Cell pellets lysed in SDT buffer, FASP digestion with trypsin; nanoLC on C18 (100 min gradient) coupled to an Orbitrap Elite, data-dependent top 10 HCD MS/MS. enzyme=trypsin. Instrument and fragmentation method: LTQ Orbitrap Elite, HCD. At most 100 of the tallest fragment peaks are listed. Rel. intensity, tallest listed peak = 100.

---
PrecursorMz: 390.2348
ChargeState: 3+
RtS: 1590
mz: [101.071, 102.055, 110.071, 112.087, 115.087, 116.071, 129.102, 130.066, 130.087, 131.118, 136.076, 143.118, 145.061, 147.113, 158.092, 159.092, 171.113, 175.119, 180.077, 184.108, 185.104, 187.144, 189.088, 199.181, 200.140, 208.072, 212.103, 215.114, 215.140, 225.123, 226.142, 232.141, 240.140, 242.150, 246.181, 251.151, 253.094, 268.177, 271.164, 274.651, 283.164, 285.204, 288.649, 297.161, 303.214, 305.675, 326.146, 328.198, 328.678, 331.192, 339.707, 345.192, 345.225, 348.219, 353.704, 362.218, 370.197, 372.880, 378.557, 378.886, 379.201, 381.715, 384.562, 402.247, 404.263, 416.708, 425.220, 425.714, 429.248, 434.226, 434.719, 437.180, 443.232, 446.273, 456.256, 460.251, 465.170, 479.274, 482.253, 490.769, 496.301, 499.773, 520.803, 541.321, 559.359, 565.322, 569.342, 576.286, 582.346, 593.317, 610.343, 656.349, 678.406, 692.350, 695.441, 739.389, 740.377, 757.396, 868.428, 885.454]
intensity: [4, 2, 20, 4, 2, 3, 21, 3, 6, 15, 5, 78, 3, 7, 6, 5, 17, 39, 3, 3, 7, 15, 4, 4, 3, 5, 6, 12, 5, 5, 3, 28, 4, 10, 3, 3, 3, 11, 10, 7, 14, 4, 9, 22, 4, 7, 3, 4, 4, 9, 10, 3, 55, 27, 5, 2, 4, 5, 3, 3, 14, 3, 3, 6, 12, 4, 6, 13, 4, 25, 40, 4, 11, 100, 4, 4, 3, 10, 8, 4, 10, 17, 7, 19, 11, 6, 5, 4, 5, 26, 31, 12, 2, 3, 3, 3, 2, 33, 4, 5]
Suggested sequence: KRPNNLTIGR - 0.99
Mods: none
Molecular formula: C49H89N19O14
Monoisotopic mass: 1167.6836 Da
Error: -0.9 ppm
Explained intensity: 38%
Cleavages seen: 8 of 9
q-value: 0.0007
Neutral mass: 1167.683 Da
Residues the ladder does not order: P3-N4
Annotated peaks: 112.09 [R-NH3 immonium]; 158.09 [y1-NH3+]; 175.12 [y1+]; 215.11 [y2-NH3+]; 232.14 [y2+]; 240.14 [b4-NH3++]; 268.18 [b2-NH3+]; 285.20 [b2+]; 297.16 [b5-NH3++]; 305.68 [b5++]; 326.15 [int. PNN]; 328.20 [y3-NH3+]; 345.23 [y3+]; 353.70 [b6-NH3++]; 362.22 [b6++]; 384.56 [precursor-NH3+++]; 429.25 [y4-NH3+]; 446.27 [y4+]; 479.27 [b4-NH3+]; 496.30 [b4+]; 520.80 [y9++]; 559.36 [y5+]; 582.35 [a5+]; 593.32 [b5-NH3+]; 610.34 [b5+]
Probably mixed in: GLLQTDHTKR, 3+, precursor 390.22. Ions: 171.11 [b2+]; 303.21 [y2+]; 404.26 [y3+]; 541.32 [y4+]; 656.35 [y5+]; 757.40 [y6+]; 885.45 [y7+]